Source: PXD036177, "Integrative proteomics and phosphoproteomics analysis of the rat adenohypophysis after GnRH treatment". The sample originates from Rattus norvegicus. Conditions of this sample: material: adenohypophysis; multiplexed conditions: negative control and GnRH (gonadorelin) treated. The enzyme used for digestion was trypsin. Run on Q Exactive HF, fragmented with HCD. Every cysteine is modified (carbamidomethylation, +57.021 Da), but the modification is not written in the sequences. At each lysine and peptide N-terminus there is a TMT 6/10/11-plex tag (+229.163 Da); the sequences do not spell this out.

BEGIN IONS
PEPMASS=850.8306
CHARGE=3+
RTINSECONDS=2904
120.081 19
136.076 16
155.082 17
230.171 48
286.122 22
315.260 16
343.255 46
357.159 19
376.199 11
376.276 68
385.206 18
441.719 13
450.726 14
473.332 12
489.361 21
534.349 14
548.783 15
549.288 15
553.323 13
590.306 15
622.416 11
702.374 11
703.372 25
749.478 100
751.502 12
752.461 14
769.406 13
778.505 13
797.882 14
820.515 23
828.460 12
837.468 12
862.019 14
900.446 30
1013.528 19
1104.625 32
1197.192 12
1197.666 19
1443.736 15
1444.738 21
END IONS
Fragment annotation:
m/z 120.08: imm. F
m/z 230.17: intact tag
m/z 315.26: a1
m/z 343.26: b1
m/z 376.28: y1
m/z 622.42: y3
m/z 778.51: y5
m/z 828.46: b5
m/z 837.47: b11^2+
m/z 862.02: y12^2+
m/z 1104.63: y16^2+
Candidate sequences:
1) LPICDKCGTGIVGVFVK [0.90]
Precursor mass error: +0.7 ppm; Bond coverage: 6 of 16; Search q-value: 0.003; Measured neutral mass: 2549.470 Da; Residues the ladder does not order: P2-D5, K6-I11, G13-V14, F15-V16
Probably mixed in: HSVESMITTLDPGMAPYIK/3 at m/z 850.12, with y2 489.36, y4 749.48, b5 769.41, y5 820.52, b6 900.45, b7 1013.53, b11 1443.74